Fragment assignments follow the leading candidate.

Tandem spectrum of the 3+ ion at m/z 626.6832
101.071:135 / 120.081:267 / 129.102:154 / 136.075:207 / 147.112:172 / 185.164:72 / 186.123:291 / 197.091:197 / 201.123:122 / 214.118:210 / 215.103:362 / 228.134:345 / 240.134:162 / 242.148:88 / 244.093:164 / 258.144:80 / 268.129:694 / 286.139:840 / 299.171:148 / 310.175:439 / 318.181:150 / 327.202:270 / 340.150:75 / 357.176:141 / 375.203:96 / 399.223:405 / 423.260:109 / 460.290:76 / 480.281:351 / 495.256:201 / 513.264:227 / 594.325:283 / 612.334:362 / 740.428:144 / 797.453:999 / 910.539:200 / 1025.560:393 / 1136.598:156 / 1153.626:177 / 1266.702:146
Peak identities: 147.112 = y1+ +K, 310.175 = y2+ +Y, 423.260 = y3+ +L, 480.281 = y4+ +G, 740.428 = y6+ +LF, 797.453 = y7+ +G, 910.539 = y8+ +L, 1025.560 = y9+ +D, 1153.626 = y10+ +Q, 1266.702 = y11+ +L, 215.103 = b2+ +(+27.99)-VS, 286.139 = b3+ +A, 399.223 = b4+ +L, 513.264 = b5+ +N, 612.334 = b6+ +V, 129.102 = y1-H2O+, 1136.598 = y10-NH3+, 197.091 = b2-H2O+, 268.129 = b3-H2O+, 495.256 = b5-H2O+, 594.325 = b6-H2O+, 258.144 = a3+, 186.123 = internal-NV-CO, 214.118 = internal-NV, 228.134 = internal-LN, 242.148 = internal-LQ, 244.093 = internal-QD, 299.171 = internal-ALN, 318.181 = internal-GLF, 327.202 = internal-LNV, 357.176 = internal-LQD, 375.203 = internal-GLFG, 101.071 = Q immonium, 120.081 = F immonium, 136.075 = Y immonium
Call: (+27.99)-VSALNVLQDLGLFGLYK - 80%; else VS(+27.99)ALNVLQDLGLFGLYK - 10%
Localization is not certain.
Taxon: Mus musculus

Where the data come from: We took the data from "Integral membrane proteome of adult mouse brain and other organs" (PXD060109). Taxon: Mus musculus. Sample conditions: genotype: wild type; material: spleen; extract: integral membrane fraction (carbonate-extracted); time: adult. Peptides were produced with trypsin as the protease.